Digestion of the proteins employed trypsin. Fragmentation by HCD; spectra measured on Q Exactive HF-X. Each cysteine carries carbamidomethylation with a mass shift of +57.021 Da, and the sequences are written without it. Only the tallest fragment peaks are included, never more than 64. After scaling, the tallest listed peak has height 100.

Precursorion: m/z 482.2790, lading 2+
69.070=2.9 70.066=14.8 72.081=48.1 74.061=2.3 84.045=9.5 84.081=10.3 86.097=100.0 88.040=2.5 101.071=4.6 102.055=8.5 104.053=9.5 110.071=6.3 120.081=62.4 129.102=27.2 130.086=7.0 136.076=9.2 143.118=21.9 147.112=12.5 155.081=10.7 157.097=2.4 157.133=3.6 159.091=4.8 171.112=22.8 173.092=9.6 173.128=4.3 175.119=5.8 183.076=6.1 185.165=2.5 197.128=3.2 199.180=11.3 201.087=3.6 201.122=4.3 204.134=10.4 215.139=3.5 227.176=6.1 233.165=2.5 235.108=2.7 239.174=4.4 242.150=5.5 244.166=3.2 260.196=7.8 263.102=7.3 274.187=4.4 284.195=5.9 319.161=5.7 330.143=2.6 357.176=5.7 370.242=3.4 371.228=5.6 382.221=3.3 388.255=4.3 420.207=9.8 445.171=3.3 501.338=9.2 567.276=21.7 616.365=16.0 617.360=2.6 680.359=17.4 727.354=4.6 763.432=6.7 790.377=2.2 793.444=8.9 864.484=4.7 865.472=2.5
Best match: VAILFTDGK
Reliability: 99%
Modified residues: none
Precursor mass error: -0.2 ppm
Intensity explained: 64%
Bonds covered: 8 of 8
Order not shown by the fragments: none
Fragment matches:
- 72.081: Imm-V
- 74.061: Imm-T
- 84.081: Imm-K-NH3
- 86.097: Imm-L/I
- 88.040: Imm-D
- 120.081: Imm-F
- 129.102: y1-H2O
- 130.086: y1-NH3
- 143.118: a2
- 147.112: y1
- 171.112: b2
- 199.180: internal IL-CO
- 204.134: y2
- 227.176: internal IL
- 284.195: b3
- 319.161: y3
- 420.207: y4
- 567.276: y5
- 680.359: y6
- 793.444: y7
- 864.484: y8